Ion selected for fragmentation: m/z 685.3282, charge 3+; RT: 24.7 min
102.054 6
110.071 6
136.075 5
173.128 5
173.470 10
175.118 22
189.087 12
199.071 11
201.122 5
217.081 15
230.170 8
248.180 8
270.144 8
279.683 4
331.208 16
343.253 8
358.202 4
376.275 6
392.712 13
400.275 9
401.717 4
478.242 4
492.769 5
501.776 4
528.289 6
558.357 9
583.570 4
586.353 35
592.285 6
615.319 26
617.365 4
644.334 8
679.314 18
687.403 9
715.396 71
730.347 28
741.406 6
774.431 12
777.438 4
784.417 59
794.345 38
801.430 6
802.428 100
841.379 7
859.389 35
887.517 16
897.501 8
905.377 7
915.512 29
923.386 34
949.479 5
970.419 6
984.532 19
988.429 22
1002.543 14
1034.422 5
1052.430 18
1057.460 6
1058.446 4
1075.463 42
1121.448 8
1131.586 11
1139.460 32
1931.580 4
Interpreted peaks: 175.118 (y1) | 331.208 (y3) | 478.242 (y4) | 592.285 (y5) | 679.314 (y6) | 794.345 (y7) | 923.386 (y8) | 1052.430 (y9) | 1139.460 (y10) | 343.253 (b1) | 400.275 (b2) | 586.353 (b3) | 715.396 (b4) | 802.428 (b5) | 915.512 (b6) | 1002.543 (b7) | 1131.586 (b8) | 528.289 (y5-CH4SO) | 615.319 (y6-CH4SO) | 730.347 (y7-CH4SO) | 859.389 (y8-CH4SO) | 905.377 (y8-H2O) | 988.429 (y9-CH4SO) | 1034.422 (y9-H2O) | 1075.463 (y10-CH4SO) | 1121.448 (y10-H2O) | 784.417 (b5-H2O) | 897.501 (b6-H2O) | 984.532 (b7-H2O) | 558.357 (a3) | 687.403 (a4) | 774.431 (a5) | 887.517 (a6) | 173.128 (internal SL-CO) | 189.087 (internal ES-CO) | 199.071 (internal ES-H2O) | 201.122 (internal SL) | 217.081 (internal ES) | 102.054 (immonium E) | 230.170 (intact tag)
Assignment: (tmt)-LGWESLSEEDSNM(ox)GVR
Assignment confidence: confident
Mods: a TMT 6/10/11-plex tag on the N-terminus and oxidation on M13; Molecular formula: C83[13C]4H137N22[15N]O32S; Mass error: +0.1 ppm; Intensity explained: 85%; Source protein: Cytochrome oxidase c assembly-domain-containing protein (CTHT_0044980, G0S990); Residues: 292-307; Precursor neutral mass: 2052.963 Da; Order not fixed by the main ion series: G14-V15

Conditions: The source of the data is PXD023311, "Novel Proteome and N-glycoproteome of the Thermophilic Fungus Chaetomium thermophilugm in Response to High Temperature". The biological source of the sample is Thermochaetoides thermophila. Sample details: strain: CGMCC 3.17990; material: mycelium; medium: CCM medium; time: 3 days growth; temperature: 30, 50 and 55 °C mixed in one TMT set; fraction: 4. The proteins were cleaved with trypsin. For these measurements the instrument was Q Exactive Plus and fragmentation was done by HCD.